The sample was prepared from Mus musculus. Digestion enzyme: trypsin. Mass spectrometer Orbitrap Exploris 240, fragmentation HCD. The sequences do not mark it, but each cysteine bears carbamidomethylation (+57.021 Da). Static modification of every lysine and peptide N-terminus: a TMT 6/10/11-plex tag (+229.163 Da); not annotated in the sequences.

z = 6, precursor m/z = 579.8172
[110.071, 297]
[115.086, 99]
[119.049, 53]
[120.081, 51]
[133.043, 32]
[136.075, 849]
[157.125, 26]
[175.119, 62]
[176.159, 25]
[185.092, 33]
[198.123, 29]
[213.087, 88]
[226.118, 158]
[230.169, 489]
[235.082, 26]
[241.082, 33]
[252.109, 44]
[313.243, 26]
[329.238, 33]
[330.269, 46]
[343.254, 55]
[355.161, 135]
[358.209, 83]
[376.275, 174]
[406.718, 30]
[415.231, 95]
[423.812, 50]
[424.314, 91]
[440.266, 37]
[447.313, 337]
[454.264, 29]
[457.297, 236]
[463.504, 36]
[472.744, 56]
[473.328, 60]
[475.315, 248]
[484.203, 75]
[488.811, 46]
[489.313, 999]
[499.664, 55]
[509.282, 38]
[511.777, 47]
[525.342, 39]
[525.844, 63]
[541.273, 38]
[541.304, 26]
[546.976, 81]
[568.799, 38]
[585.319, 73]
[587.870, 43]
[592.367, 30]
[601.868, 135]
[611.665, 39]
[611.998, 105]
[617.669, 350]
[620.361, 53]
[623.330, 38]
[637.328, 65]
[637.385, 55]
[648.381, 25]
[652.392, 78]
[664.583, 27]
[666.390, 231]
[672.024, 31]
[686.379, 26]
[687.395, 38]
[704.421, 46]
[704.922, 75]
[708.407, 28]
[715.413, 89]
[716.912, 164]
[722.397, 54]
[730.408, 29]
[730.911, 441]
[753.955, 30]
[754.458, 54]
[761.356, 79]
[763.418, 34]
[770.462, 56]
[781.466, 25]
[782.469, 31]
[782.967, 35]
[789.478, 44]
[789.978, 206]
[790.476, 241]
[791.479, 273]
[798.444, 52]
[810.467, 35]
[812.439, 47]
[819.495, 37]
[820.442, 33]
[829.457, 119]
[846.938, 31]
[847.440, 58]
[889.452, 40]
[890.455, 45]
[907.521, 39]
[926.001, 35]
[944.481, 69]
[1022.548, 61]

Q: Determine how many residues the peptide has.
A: Residue count: 21.

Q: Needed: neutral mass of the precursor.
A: 3472.860 Da, i.e. (m/z − 1.00728) × 6.

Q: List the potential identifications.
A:
1. LNYKPQEEYPDLSKHN[+0.9840]NHMAK, strong

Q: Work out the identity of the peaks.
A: 489.31 (b4++); 136.08 (immonium Y); 230.17 (whole tag); 730.91 (b8++); 617.67 (y12+++); 447.31 (y2+); 110.07 (immonium H); 457.30 (b2+); 666.39 (b7++); 376.28 (y1+); 226.12 (internal PQ); 355.16 (internal PQE); 601.87 (b6++); 829.46 (y5+); 415.23 (y5++); 715.41 (y4+); 213.09 (internal PD); 358.21 (y4++); 546.98 (y10+++); 484.20 (internal PQEE); 585.32 (y11+++); 944.48 (y6+); 472.74 (y6++); 770.46 (internal PDLSK); 343.25 (b1+); 722.40 (b8-NH3++); 620.36 (b3+); 798.44 (b14+++); 812.44 (b9++); 252.11 (internal NH); 907.52 (internal PDLSKH); 509.28 (y9+++); 541.27 (y7++); 440.27 (b2-NH3+); 926.00 (y12++); 763.42 (y9++); 185.09 (internal PD-CO); 672.02 (y13+++); 406.72 (y5-NH3++); 592.37 (a3+); 198.12 (internal PQ-CO)

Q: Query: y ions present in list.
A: y1, y2, y4, y5, y6, y7, y9, y10, y11, y12 and y13.

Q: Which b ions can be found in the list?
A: b1, b2, b3, b4, b6, b7, b8, b9 and b14.